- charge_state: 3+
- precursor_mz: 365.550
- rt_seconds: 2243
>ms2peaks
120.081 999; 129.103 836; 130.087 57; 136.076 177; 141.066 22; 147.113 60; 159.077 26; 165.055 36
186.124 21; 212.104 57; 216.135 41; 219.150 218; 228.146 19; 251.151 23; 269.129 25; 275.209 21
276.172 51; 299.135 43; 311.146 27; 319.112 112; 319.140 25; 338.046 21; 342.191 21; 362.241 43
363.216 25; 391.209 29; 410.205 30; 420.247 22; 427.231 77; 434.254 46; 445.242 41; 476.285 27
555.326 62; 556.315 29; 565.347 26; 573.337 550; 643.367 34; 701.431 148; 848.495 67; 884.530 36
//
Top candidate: FVFKPNSKK
Est. probability: 0.99
Modifications: none; Formula: C53H83N13O12; Bonds covered: 7 of 8; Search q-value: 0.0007; From protein: Origin recognition complex subunit 3 (ORC3, Q9UBD5); Protein positions: 11-19; Taxon: Homo sapiens
Peak identities:
- y1 +K, 147.113
- y2 +K, 275.209
- y3 +S, 362.241
- y4 +N, 476.285
- y5 +P, 573.337
- y6 +K, 701.431
- y7 +F, 848.495
- y1-18, 129.103
- y1-17, 130.087
- y5-18, 555.326
- y5-17, 556.315
- a2, 219.150
- internal-PN, 212.104
- internal-SK, 216.135
- internal-FK, 276.172
- internal-PNS, 299.135
- internal-KPNS, 427.231
- immonium F, 120.081

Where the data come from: Sample organism: Homo sapiens. Recorded for this sample: material: lung tumor tissue; clinical group: non-small cell lung carcinoma; extract: MHC class I immunoprecipitation (W6/32), eluted peptides. Note that the peptides were measured with no protease digestion. MS/MS acquired on orbitrap.